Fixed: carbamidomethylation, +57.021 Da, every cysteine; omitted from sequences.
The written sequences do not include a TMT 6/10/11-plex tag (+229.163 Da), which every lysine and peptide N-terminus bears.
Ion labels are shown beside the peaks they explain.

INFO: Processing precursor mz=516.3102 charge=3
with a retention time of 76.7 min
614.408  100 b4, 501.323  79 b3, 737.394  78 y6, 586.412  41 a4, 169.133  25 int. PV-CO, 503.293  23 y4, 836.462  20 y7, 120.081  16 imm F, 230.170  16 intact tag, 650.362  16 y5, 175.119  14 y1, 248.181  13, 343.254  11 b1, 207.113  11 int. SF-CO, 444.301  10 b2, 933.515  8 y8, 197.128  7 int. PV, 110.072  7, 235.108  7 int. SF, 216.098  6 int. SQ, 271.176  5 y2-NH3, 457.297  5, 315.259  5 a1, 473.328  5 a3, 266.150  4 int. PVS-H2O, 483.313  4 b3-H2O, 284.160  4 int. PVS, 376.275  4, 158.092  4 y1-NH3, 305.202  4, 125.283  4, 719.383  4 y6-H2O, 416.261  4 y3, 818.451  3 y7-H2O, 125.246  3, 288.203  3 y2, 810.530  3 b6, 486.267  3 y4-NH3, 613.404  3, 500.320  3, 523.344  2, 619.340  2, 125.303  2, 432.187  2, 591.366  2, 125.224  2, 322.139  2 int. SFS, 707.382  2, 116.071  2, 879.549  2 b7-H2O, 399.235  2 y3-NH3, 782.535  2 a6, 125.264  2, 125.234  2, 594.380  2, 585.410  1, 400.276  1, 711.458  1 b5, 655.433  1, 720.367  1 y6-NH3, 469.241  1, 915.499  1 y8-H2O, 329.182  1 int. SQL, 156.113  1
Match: LTGLPVSFSQLR [almost certain]
PTMs: only the fixed ones; Precursor mass error: +0.4 ppm; Explained intensity: 88%; Order taken from the database: none

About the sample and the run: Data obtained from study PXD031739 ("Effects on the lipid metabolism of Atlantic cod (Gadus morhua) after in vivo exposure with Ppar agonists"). Species of origin: Gadus morhua. Digest: trypsin. Instrument: Q Exactive; fragmentation: HCD.